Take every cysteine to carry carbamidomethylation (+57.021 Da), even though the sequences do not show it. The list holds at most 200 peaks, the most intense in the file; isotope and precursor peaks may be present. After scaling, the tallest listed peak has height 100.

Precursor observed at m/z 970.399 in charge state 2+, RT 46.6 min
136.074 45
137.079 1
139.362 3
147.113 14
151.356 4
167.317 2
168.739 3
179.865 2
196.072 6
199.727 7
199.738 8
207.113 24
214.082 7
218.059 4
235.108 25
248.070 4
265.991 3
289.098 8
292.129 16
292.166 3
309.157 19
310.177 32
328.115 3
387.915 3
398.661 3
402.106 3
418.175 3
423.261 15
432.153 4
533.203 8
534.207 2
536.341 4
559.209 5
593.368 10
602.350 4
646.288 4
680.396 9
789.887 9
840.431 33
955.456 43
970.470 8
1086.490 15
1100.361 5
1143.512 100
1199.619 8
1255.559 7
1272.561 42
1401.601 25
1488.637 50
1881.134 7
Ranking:
  YAGCSEEGMDCSGLIYK | 99%
PTMs: only the fixed ones
Elemental formula: C80H122N20O30S3
Monoisotopic mass: 1938.7798 Da
Bond coverage: 15 of 16
Neutral mass: 1938.783 Da
Residues whose order the peaks leave open: Y1-A2
Marked peaks: [(136.074, "Imm-Y"), (137.079, "Imm-Y isotope"), (147.113, "y1"), (207.113, "a2"), (218.059, "int. GC"), (235.108, "b2"), (248.070, "int. CS"), (289.098, "int. AGC"), (292.129, "b3"), (292.166, "y2-H2O"), (310.177, "y2"), (418.175, "int. CSGL"), (423.261, "y3"), (536.341, "y4"), (593.368, "y5"), (680.396, "y6"), (840.431, "y7"), (955.456, "y8"), (1086.490, "y9"), (1100.361, "b10"), (1143.512, "y10"), (1272.561, "y11"), (1401.601, "y12"), (1488.637, "y13")]

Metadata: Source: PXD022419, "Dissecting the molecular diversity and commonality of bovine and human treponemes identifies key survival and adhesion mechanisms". Recorded for this sample: organism: Treponema phagedenis; material: cell pellet. Cleaved with trypsin. Note that the instrument was Q Exactive.